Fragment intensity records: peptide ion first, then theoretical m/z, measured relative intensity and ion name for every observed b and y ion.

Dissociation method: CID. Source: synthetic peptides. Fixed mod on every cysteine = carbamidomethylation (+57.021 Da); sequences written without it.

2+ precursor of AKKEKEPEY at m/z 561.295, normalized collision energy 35
182.081:0.57 y1
200.139:0.01 b2
229.142:0.05 b4++
293.190:0.03 b5++
311.124:0.04 y2
328.234:0.01 b3
333.161:0.01 y5++
357.711:0.01 b6++
397.682:0.01 y6++
406.237:0.03 b7++
408.177:0.02 y3
457.277:0.06 b4
461.729:0.61 y7++
470.759:1.00 b8++
585.372:0.02 b5
714.414:0.04 b6
794.357:0.01 y6
811.467:0.04 b7
922.452:0.81 y7
940.510:0.78 b8

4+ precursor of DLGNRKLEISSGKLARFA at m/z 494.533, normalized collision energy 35
197.116:0.01 y3++
229.118:0.08 b2
237.123:0.01 y2
254.826:0.01 y7+++
266.492:0.01 b7+++
283.836:0.01 y8+++
286.140:0.01 b3
289.176:0.18 y5++
309.507:0.01 b8+++
312.847:0.01 y9+++
342.693:0.02 b6++
347.201:0.01 b9+++
353.224:0.03 y6++
376.212:0.01 b10+++
381.735:0.04 y7++
393.224:0.08 y3
393.556:0.08 y11+++
399.235:0.10 b7++
400.183:0.02 b4
405.223:0.02 b11+++
424.230:0.02 b12+++
425.251:0.04 y8++
431.250:0.04 y12+++
463.756:0.03 b8++
464.262:0.51 y4
468.767:0.13 y9++
473.949:0.06 y13+++
504.623:0.10 b14+++
520.298:0.03 b9++
525.309:0.13 y10++
525.982:0.12 y14+++
528.302:0.03 b15+++
556.284:0.03 b5
563.997:0.12 y15+++
577.346:0.78 y5
583.004:1.00 y16+++
589.830:0.27 y11++
607.330:0.03 b11++
620.699:0.07 y17+++
629.358:0.06 b17+++
635.841:0.13 b12++
646.372:0.16 y12++
684.379:0.08 b6
699.889:0.42 b13++
705.441:0.02 y6
710.420:0.01 y13++
756.431:0.01 b14++
762.462:0.02 y7
788.470:0.01 y14++
797.463:0.01 b7
845.492:0.01 y15++
849.494:0.01 y8
926.505:0.01 b8
930.544:0.01 y17++
936.526:0.02 y9
943.534:0.01 b17++
1039.589:0.01 b9
1049.610:0.01 y10
1126.621:0.01 b10
1213.654:0.01 b11
1270.675:0.01 b12

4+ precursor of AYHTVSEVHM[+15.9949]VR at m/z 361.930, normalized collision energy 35
175.119:0.01 y1
186.587:0.01 b3++
186.765:0.01 y4+++
211.115:0.01 y3++
235.108:0.02 b2
237.111:0.02 b4++
262.802:0.01 y6+++
274.187:0.01 y2
279.644:0.03 y4++
286.645:0.06 b5++
291.813:0.05 y7+++
324.836:0.01 y8+++
329.179:0.26 y5++
358.518:0.01 y9+++
372.167:0.02 b3
391.178:0.01 b10+++
393.700:0.04 y6++
394.682:0.02 b7++
404.205:0.19 y10+++
421.223:0.04 y3
424.201:0.01 b11+++
437.216:0.71 y7++
444.217:0.01 b8++
458.559:1.00 y11+++
473.214:0.02 b4
486.750:0.03 y8++
537.274:0.05 y9++
558.282:0.02 y4
572.283:0.01 b5
586.264:0.01 b10++
605.803:0.01 y10++
657.350:0.01 y5
659.315:0.01 b6
687.335:0.01 y11++
786.393:0.01 y6
788.357:0.01 b7
873.425:0.01 y7
887.426:0.01 b8